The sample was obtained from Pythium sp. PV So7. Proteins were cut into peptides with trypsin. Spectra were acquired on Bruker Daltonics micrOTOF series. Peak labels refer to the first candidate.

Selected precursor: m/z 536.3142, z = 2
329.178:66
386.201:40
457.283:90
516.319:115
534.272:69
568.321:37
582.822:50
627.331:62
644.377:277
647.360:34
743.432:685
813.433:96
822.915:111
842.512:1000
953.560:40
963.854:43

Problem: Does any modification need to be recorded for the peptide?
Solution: No modification to report.

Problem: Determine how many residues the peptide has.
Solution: 9 residues.

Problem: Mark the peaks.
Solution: {"y4": 516.319, "y5": 644.377, "y6": 743.432, "y7": 842.512, "b3": 329.178, "y3-17": 386.201, "y8-17": 953.560}

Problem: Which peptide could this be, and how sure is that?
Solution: TQVVQILDR (high)

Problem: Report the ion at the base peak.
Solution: m/z 842.512 is labelled y7, which refers to the last 7 residues (VVQILDR), charge 1+.

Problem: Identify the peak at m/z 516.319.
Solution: What appears at m/z 516.319 is y4, namely the last 4 residues (ILDR), charge 1+.

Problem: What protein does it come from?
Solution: Expansin-like EG45 domain-containing protein (P43SY_006843, A0AAD5LCP8, Pythium insidiosum), residues 94 to 102.

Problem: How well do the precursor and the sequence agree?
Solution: The theoretical value, m/z 536.3115, yields a relative error of +5.1 ppm.